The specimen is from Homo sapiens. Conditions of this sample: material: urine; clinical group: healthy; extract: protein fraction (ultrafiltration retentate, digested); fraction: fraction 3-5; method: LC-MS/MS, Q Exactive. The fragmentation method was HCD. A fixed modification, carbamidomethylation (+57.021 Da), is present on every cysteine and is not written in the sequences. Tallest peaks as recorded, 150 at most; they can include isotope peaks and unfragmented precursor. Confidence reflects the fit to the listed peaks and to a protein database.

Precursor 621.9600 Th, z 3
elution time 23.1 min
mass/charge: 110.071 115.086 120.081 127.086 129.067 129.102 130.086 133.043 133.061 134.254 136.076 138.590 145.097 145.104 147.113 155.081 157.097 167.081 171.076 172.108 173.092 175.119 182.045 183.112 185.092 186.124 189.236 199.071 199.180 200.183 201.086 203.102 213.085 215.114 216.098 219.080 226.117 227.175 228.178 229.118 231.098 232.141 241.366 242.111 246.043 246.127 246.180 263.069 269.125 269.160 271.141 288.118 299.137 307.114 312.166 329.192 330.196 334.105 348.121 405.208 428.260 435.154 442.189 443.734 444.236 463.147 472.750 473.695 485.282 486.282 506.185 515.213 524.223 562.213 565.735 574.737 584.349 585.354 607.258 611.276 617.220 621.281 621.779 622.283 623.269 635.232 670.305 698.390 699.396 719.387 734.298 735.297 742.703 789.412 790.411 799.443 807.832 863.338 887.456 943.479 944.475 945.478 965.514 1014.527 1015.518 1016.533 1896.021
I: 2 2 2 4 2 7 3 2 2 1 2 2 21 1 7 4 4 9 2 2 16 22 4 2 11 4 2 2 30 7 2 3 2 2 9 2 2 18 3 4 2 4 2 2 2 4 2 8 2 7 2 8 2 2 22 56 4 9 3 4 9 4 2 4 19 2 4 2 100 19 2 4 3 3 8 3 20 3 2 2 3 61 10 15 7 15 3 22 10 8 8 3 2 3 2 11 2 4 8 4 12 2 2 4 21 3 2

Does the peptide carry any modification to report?
Yes. Modification entry: oxidation on M4.

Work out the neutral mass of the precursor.
1862.858 Da, from (m/z − 1.00728) × 3.

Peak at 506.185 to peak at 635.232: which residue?
The match is glutamate (E): gap 129.047, residue mass 129.043.

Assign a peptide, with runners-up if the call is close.
TADM[Oxidation]AEVETTTNVGVPGR
Match probability: 90%
Alternatives: nothing close

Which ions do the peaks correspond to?
- 485.282: y5
- 329.192: y3
- 175.119: y1
- 698.390: y7
- 312.166: y3-NH3
- 145.097: a2
- 584.349: y6
- 486.282: y5 M+1
- 173.092: b2
- 635.232: b6
- 799.443: y8
- 185.092: int TT-H2O
- 699.396: y7 M+1
- 216.098: int TN
- 334.105: int ADM[Oxidation]
- 428.260: y4
- 734.298: b7
- 263.069: int DM[Oxidation]
- 288.118: b3
- 129.102: int VG-CO
- 863.338: b8
- 155.081: b2-H2O
- 232.141: y2
- 157.097: int VG
- 330.196: y3 M+1
- 229.118: int EV
- 435.154: b4
- 203.102: int TT
- 670.305: b7-CH4SO
- 585.354: y6 M+1
- 735.297: b7 M+1
- 348.121: int M[Oxidation]AE
- 617.220: b6-H2O
- 463.147: int DM[Oxidation]AE
- 201.086: int AE
- 506.185: b5
- 231.098: int ET
- 271.141: int NVG
- 219.080: int M[Oxidation]A
- 213.085: int ET-H2O
- 442.189: b5-CH4SO
- 215.114: y2-NH3

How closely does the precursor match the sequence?
Calculated m/z 621.9633 implies an error of -5.3 ppm.

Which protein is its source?
Sushi, nidogen and EGF-like domain-containing protein 1 (SNED1, Q8TER0), residues 233 to 250.